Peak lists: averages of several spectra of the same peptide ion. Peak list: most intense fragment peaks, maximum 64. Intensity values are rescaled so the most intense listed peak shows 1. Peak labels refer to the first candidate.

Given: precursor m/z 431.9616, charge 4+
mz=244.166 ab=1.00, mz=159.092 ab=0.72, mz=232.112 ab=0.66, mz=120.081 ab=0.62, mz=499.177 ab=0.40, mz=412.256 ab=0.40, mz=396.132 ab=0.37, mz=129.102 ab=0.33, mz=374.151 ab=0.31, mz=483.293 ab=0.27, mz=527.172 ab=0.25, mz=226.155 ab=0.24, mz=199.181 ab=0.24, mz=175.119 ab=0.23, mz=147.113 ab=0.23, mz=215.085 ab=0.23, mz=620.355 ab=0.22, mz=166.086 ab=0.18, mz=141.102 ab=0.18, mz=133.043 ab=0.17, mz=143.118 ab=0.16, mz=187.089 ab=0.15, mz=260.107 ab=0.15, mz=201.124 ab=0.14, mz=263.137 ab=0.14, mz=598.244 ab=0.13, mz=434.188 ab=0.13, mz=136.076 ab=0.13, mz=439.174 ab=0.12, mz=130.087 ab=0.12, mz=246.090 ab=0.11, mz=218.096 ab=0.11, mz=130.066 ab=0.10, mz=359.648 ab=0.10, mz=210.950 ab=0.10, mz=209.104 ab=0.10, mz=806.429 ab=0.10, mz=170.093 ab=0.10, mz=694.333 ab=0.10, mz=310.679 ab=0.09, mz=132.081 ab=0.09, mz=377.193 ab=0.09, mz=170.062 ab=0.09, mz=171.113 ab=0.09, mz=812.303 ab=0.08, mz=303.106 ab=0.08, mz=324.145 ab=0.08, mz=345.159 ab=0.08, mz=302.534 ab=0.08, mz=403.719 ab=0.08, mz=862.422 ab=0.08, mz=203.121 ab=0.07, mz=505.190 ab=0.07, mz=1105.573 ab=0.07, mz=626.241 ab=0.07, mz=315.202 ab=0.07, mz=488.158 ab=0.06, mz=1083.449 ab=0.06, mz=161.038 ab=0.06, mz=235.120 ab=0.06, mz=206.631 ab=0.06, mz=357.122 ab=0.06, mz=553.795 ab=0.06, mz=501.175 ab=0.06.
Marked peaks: 147.113 = y1+, 244.166 = y2+, 315.202 = y3+, 412.256 = y4+, 206.631 = y4++, 483.293 = y5+, 620.355 = y6+, 310.679 = y6++, 806.429 = y7+, 403.719 = y7++, 1105.573 = y10+, 260.107 = b2+, 374.151 = b3+, 129.102 = y1-H2O+, 130.087 = y1-NH3+, 226.155 = y2-H2O+, 357.122 = b3-NH3+, 133.043 = a1+, 232.112 = a2+, 143.118 = internal VA-CO, 171.113 = internal VA, 209.104 = internal HA, 324.145 = internal WH, 377.193 = internal HAPA, 159.092 = W immonium
Potential peptides: {"C[Carbamidomethyl]VNM[Oxidation]VADLWHAPAPK": "98%"}
PTMs: carbamidomethylation on C1 and oxidation on M4; Formula: C76H117N21O21S2; Monoisotopic mass: 1723.8174 Da; Intensity explained: 52%; Bonds covered: 10 of 14; Order not shown by the fragments: C1-V2, M4-V5, A6-L8

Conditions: Species of origin: Escherichia coli. Frag. method: HCD.